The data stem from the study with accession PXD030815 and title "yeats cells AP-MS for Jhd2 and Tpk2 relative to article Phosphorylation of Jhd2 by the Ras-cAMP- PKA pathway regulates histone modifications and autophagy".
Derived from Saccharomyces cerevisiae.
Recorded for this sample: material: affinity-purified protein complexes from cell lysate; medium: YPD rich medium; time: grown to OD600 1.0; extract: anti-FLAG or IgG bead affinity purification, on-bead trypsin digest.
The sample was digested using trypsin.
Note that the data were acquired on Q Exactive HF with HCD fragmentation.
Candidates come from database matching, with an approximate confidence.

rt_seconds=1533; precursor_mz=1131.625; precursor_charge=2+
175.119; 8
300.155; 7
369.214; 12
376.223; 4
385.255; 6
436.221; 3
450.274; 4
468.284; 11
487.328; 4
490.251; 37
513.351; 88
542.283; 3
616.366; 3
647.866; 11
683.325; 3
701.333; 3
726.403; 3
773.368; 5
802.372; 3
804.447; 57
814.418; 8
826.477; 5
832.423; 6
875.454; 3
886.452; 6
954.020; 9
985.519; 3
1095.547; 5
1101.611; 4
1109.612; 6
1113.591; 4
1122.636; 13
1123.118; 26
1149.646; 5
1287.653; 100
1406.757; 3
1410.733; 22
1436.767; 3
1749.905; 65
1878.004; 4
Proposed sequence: LLEAIDAIEQPSRPTDKPLR, probability 90%
Modified residues: none
Elemental formula: C99H168N28O32
Bond coverage: 8 of 19
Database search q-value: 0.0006
Species: Saccharomyces cerevisiae
Neutral mass: 2261.235 Da
Cleavage: one end was not made by the enzyme
Identified fragments: 175.119 y1 +R, 385.255 y3 +PL, 513.351 y4 +K, 826.477 y7 +PTD, 647.866 y11^2+, 804.447 y14^2+ +AIE, 954.020 y17^2+ +AID, 726.403 b7, 1436.767 b13, 1749.905 b16 +PTD, 875.454 b16^2+, 1878.004 b17 +K, 1149.646 y10-17, 1123.118 prec-17^2+, 300.155 internal AID